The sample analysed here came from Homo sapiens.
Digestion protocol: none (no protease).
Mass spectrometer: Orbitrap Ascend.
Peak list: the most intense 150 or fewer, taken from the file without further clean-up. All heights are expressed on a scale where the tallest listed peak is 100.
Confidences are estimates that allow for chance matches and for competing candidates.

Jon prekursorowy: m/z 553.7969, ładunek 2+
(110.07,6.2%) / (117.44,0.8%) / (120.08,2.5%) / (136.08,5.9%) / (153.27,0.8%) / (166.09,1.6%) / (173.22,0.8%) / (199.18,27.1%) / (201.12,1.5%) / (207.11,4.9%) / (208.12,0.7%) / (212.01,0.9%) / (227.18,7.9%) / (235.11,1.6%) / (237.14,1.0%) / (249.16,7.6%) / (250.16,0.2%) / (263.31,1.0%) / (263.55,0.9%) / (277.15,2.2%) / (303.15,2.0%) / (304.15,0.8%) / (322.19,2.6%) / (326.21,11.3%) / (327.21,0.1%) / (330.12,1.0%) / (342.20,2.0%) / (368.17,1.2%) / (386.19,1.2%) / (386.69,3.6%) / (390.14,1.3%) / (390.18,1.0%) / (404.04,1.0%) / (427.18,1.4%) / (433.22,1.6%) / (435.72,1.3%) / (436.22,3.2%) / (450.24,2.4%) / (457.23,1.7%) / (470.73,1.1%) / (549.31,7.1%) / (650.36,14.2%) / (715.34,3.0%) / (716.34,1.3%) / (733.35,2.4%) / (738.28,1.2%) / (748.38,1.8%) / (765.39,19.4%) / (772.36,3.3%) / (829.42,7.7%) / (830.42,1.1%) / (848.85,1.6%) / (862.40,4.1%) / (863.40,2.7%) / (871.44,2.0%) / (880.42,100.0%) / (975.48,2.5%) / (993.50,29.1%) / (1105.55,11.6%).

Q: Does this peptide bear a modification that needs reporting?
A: No, there is none to report.

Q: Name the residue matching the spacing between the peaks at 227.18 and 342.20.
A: It works out to 115.02, which fits aspartate (D) (residue mass 115.03).

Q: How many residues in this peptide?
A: Residue count: 9.

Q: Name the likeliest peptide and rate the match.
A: ILDDTVQRF
How sure: 99%

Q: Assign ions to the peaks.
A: 880.42 is y7, 993.50 is y8, 199.18 is a2, 765.39 is y6, 650.36 is y5, 227.18 is b2, 549.31 is y4, 862.40 is y7-H2O, 863.40 is y7-NH3, 322.19 is y2, 120.08 is immonium F, 450.24 is y3, 342.20 is b3, 457.23 is b4, 433.22 is y3-NH3, 166.09 is y1, 201.12 is internal TV

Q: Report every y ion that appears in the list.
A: y1, y2, y3, y4, y5, y6, y7 and y8.

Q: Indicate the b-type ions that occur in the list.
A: b2, b3 and b4.

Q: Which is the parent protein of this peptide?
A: Bifunctional 3'-5' exonuclease/ATP-dependent helicase WRN (WRN, Q14191), residues 229 to 237.

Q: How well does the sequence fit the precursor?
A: m/z calculated: 553.7957. Resulting error: +2.2 ppm.